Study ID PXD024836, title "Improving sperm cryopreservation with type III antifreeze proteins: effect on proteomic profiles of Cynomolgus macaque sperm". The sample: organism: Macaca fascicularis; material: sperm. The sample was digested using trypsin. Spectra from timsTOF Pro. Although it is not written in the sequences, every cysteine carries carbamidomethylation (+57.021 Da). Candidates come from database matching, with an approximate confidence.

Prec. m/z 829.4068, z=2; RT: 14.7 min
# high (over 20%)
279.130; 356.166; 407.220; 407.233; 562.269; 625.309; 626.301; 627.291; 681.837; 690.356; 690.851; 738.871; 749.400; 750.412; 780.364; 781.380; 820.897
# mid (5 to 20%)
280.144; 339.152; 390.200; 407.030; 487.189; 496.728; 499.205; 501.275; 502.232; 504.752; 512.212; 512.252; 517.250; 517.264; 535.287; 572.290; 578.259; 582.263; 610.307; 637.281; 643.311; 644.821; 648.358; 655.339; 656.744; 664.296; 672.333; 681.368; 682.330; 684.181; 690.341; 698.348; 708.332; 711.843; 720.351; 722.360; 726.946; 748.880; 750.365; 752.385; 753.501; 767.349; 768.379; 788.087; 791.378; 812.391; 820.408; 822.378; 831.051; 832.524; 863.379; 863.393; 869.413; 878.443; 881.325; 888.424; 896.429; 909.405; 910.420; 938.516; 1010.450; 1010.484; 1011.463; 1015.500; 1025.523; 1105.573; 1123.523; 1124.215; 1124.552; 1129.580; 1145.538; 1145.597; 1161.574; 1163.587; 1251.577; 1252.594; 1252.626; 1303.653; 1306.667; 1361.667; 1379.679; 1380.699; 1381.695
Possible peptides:
  AFHSSLHETIQKPY (99%)
Modified residues: none
Chemical formula: C76H112N20O22
Precursor mass error: -16.3 ppm
Share of listed intensity explained: 40%
Cleavages seen: 10 of 13
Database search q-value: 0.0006
Precursor neutral mass: 1656.799 Da
Cleavage: one end was not made by the enzyme
Matched peaks: 279.130 y2, 407.233 y3, 535.287 y4, 648.358 y5, 749.400 y6, 878.443 y7, 1015.500 y8, 720.351 y12++, 356.166 b3, 643.311 b6, 780.364 b7, 909.405 b8, 1010.450 b9, 1123.523 b10, 562.269 b10++, 1251.577 b11, 626.301 b11++, 1379.679 b12, 690.356 b12++, 738.871 b13++, 390.200 y3-NH3, 711.843 y12-NH3++, 512.212 b5-H2O, 625.309 b6-H2O, 496.728 b9-H2O++, 1361.667 b12-H2O, 681.837 b12-NH3++, 820.408 parent-H2O++, 820.897 parent-NH3++